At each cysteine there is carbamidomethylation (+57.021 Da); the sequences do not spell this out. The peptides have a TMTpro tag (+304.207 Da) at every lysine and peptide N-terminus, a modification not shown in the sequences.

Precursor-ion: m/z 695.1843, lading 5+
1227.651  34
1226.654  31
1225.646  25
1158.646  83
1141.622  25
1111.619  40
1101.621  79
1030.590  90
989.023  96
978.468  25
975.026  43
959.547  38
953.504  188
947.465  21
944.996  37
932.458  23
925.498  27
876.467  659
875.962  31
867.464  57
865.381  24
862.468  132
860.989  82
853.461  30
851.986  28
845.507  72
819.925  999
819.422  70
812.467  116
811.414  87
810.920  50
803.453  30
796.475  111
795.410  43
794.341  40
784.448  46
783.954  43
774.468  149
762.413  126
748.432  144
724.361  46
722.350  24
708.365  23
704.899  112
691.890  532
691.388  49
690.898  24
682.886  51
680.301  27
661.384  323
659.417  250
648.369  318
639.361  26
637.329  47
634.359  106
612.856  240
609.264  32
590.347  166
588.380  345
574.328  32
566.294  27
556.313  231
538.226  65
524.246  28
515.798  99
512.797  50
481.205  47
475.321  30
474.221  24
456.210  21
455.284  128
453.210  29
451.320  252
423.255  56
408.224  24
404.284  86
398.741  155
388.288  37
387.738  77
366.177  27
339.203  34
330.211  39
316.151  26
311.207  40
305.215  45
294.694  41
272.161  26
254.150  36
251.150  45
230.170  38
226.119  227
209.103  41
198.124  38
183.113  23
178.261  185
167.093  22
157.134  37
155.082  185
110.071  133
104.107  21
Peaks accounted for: 451.320 [y1]; 588.380 [y2]; 294.694 [y2^2]; 659.417 [y3]; 330.211 [y3^2]; 796.475 [y4]; 398.741 [y4^2]; 455.284 [y5^2]; 512.797 [y6^2]; 1111.619 [y7]; 556.313 [y7^2]; 612.856 [y8^2]; 648.369 [y9^2]; 691.890 [y10^2]; 748.432 [y11^2]; 783.954 [y12^2]; 812.467 [y13^2]; 860.989 [y14^2]; 574.328 [y14^3]; 404.284 [b1]; 475.321 [b2]; 590.347 [b3]; 661.384 [b4]; 774.468 [b5]; 845.507 [b6]; 959.547 [b7]; 1030.590 [b8]; 1101.621 [b9]; 1158.646 [b10]; 704.899 [b12^2]; 762.413 [b13^2]; 819.925 [b14^2]; 876.467 [b15^2]; 953.504 [b17^2]; 989.023 [b18^2]; 682.886 [y10-18^2]; 803.453 [y13-18^2]; 851.986 [y14-18^2]; 1141.622 [b10-17]; 810.920 [b14-18^2]; 811.414 [b14-17^2]; 867.464 [b15-18^2]; 944.996 [b17-17^2]; 155.082 [internal PG]; 209.103 [internal HA]; 226.119 [internal PGA]; 251.150 [internal HL]; 254.150 [internal ALS-18]; 272.161 [internal ALS]; 316.151 [internal LSD]; 339.203 [internal LPGA]; 366.177 [internal HLD]; 453.210 [internal SDLH]; 481.205 [internal HLDD]; 110.071 [imm(H)]; 305.215 [tag ion]
Best match: VADALANAAGHLDDLPGALSALSDLHAHK
Reliability: 99%
Alternatives: none close
PTMs: only the fixed ones
Calculated monoisotopic mass: 3470.8767 Da
Bonds covered: 27 of 28
Neutral mass: 3470.885 Da

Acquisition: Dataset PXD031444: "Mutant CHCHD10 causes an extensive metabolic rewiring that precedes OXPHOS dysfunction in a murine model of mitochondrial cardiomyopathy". The sample analysed here came from Mus musculus. Recorded for this sample: material: heart. The protease here was trypsin. Data were collected with HCD fragmentation on Orbitrap Fusion Lumos.